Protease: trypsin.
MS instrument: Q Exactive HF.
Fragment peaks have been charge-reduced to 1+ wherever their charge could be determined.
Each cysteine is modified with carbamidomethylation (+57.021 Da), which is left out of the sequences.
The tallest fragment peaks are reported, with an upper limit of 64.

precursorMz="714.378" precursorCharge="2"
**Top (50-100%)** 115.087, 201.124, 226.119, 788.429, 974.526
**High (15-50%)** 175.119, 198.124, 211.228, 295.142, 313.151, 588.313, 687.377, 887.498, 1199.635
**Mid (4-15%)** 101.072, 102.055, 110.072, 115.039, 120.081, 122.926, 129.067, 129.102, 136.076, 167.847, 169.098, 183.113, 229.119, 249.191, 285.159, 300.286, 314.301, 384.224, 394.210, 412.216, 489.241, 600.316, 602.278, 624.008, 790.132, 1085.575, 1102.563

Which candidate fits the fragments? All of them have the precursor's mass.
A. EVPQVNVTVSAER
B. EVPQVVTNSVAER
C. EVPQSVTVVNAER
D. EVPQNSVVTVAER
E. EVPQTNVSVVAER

C - EVPQSVTVVNAER. The b and y ions that match come to 6 for A, 6 for B, 10 for C, 6 for D and 6 for E.

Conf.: 0.99
Marked peaks:
ion	m/z
y1	175.119
y4	489.241
y5	588.313
y6	687.377
y7	788.429
y8	887.498
y9	974.526
y11	1199.635
y11 2+	600.316
b2	229.119
y10-NH3	1085.575
a1	102.055
a2	201.124
PQ-CO internal	198.124
PQ internal	226.119
PQS-H2O internal	295.142
PQS internal	313.151
VVNA internal	384.224
VPQS internal	412.216
immonium Q	101.072